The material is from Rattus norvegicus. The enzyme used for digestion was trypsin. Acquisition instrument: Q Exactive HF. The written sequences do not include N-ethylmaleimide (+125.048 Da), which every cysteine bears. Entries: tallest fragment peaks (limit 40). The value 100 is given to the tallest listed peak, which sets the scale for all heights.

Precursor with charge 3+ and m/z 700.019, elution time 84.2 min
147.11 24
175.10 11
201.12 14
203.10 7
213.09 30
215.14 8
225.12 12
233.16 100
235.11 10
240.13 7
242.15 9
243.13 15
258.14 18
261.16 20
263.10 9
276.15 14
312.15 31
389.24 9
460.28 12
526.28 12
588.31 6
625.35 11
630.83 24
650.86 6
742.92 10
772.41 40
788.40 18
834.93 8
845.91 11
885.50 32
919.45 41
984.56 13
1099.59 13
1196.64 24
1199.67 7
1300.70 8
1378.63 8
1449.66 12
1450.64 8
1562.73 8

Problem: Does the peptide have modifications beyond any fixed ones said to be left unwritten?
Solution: No.

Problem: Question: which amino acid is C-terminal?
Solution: K, lysine.

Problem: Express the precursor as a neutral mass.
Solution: A neutral mass of 2097.035 Da follows from (m/z − 1.00728) × 3.

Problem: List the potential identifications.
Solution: {"FIFDTVDIRDTWEALEK": 0.99}

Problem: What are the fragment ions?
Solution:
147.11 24 y1
175.10 11 unassigned
201.12 14 internal-TV
203.10 7 unassigned
213.09 30 unassigned
215.14 8 internal-LE-CO
225.12 12 internal-LE-H2O
233.16 100 a2
235.11 10 internal-FD-CO
240.13 7 unassigned
242.15 9 unassigned
243.13 15 internal-LE
258.14 18 y2-H2O
261.16 20 b2
263.10 9 internal-FD
276.15 14 y2
312.15 31 unassigned
389.24 9 y3
460.28 12 y4
526.28 12 unassigned
588.31 6 unassigned
625.35 11 unassigned
630.83 24 y10++
650.86 6 unassigned
742.92 10 unassigned
772.41 40 unassigned
788.40 18 y13++
834.93 8 unassigned
845.91 11 y14++
885.50 32 unassigned
919.45 41 y15++
984.56 13 unassigned
1099.59 13 unassigned
1196.64 24 unassigned
1199.67 7 unassigned
1300.70 8 unassigned
1378.63 8 unassigned
1449.66 12 unassigned
1450.64 8 unassigned
1562.73 8 unassigned

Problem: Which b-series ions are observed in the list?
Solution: b2.

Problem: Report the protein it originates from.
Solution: Aldo-keto reductase family 1 member C15 (Akr1c15, D3ZF77), residues 138 to 154 (other genes whose proteins hold it: 2).

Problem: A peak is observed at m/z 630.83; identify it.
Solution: m/z 630.83 is identified as y10++, representing the last 10 residues (IRDTWEALEK), charge 2+.